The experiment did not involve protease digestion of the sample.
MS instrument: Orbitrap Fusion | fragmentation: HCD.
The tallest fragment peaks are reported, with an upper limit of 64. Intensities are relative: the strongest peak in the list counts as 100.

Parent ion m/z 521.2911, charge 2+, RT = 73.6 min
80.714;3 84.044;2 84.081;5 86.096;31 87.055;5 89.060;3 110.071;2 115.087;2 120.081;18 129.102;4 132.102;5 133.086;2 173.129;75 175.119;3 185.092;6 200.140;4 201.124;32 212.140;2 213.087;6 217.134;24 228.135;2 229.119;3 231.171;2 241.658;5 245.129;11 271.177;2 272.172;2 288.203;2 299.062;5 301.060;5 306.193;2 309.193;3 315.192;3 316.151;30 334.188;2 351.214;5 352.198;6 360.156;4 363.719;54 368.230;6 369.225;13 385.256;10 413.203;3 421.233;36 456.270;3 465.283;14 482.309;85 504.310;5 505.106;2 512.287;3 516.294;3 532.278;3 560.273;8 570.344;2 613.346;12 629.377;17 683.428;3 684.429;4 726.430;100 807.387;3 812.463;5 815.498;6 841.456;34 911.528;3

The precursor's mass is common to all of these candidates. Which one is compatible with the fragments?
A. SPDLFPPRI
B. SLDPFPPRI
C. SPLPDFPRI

B (SLDPFPPRI). For the b and y ions, the match counts are 10 for A, 15 for B and 4 for C.

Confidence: 0.99
Identified fragments: 726.430 is y6+, 482.309 is y4+, 173.129 is a2+, 363.719 is y6++, 421.233 is y7++, 841.456 is y7+, 201.124 is b2+, 86.096 is imm L/I, 316.151 is b3+, 217.134 is internal PF-CO, 120.081 is imm F, 629.377 is y5+, 465.283 is y4-NH3+, 245.129 is internal PF, 385.256 is y3+, 560.273 is b5+, 213.087 is internal DP, 368.230 is y3-NH3+, 185.092 is internal DP-CO, 132.102 is y1+, 351.214 is internal PPR, 241.658 is y4++, 360.156 is internal DPF, 229.119 is internal LD, 315.192 is y5++, 413.203 is b4+, 532.278 is a5+, 512.287 is prec-H2O++, 288.203 is y2+, 271.177 is y2-NH3+